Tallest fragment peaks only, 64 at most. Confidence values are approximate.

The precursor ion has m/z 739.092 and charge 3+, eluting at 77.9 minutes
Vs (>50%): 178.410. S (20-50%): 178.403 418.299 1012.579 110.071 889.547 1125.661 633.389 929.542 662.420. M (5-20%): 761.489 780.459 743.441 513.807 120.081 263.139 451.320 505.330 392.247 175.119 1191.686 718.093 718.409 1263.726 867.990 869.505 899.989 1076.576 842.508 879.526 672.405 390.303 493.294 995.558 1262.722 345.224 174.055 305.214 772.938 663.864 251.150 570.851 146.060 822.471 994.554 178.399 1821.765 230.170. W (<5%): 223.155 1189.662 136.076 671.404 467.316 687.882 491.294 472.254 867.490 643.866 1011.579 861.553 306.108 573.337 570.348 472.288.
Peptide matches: {"[TMTpro]-IPFVQHLM[Oxidation]SVAVVEAVR": 0.99}
Chemical formula: C95[13C]7H168N24[15N]2O26S
Calculated mass: 2214.2519 Da
Share of listed intensity explained: 49%
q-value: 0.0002
Source protein: Biotin--protein ligase (HLCS, P50747)
Organism: Homo sapiens
Precursor neutral mass: 2214.254 Da
Labelled peaks: {"immonium H": 110.071, "immonium F": 120.081, "y1": 175.119, "int(HL-28)": 223.155, "int(HL)": 251.150, "whole tag": 305.214, "y3": 345.224, "a1": 390.303, "b1": 418.299, "int(PFVQ)": 472.254, "b6^2": 513.807, "b7^2": 570.348, "y5": 573.337, "b8^2": 643.866, "b3": 662.420, "y12^2": 663.864, "y6": 672.405, "y7": 743.441, "b4": 761.489, "y8": 842.508, "a5": 861.553, "b5": 889.547, "y9": 929.542, "y10-64": 1012.579, "y10": 1076.576, "y11-64": 1125.661, "y11": 1189.662, "y12-64": 1262.722, "y12-64+i": 1263.726}

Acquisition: Organism of origin: Homo sapiens. Digestion was done with trypsin. For these measurements the instrument was Orbitrap Fusion Lumos and fragmentation was done by HCD.